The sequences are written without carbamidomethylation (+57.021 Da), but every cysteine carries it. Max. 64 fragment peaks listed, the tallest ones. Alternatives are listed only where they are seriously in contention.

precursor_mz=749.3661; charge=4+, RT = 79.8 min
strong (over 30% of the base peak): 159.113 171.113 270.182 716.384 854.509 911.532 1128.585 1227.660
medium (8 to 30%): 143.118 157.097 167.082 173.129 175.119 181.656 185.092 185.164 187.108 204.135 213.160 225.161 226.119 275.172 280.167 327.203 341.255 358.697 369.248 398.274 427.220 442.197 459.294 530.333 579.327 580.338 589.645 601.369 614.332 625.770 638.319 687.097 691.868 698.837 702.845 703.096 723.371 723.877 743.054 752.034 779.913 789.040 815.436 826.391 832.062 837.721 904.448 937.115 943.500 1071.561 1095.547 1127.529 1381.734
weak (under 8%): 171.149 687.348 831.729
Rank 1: SVPSIEQGNNDSHAIGLGQM[+15.9949]NLHGYLAR
Match confidence: good
PTMs: oxidation on M20; Chemical formula: C126H200N40O43S; Mass error: -2.0 ppm; Backbone bonds with an ion: 10 of 27; Organism: Mycobacterium tuberculosis; Measured neutral mass: 2993.435 Da; Order not fixed by the main ion series: S1-V2, P3-Q7, G8-S12, G16-L17, G18-L22, G24-A27
What each peak is: 159.113 is a2; 175.119 is y1; 187.108 is b2; 358.697 is y6^2; 427.220 is internal PSIE; 579.327 is y5; 589.645 is y16^3; 638.319 is y11^2; 702.845 is y26^4; 703.096 is y26^4+i; 716.384 is y6; 723.371 is y13^2; 723.877 is y13^2+i; 752.034 is y21^3; 779.913 is y14^2; 815.436 is y15^2; 1381.734 is y13-CH4SO
Probably mixed in: VAVVGCGPGVAAALAGK (2+), giving 171.113 is b2; 204.135 is y2; 270.182 is b3; 275.172 is y3; 369.248 is b4; 459.294 is y5; 530.333 is y6; 601.369 is y7; 854.509 is y10; 911.532 is y11; 1071.561 is y12; 1128.585 is y13; 1227.660 is y14

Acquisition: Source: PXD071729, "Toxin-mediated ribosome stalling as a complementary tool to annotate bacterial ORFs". The analysed material came from Mycobacterium tuberculosis H37Rv. Protein cleavage by trypsin. The data come from Orbitrap Eclipse.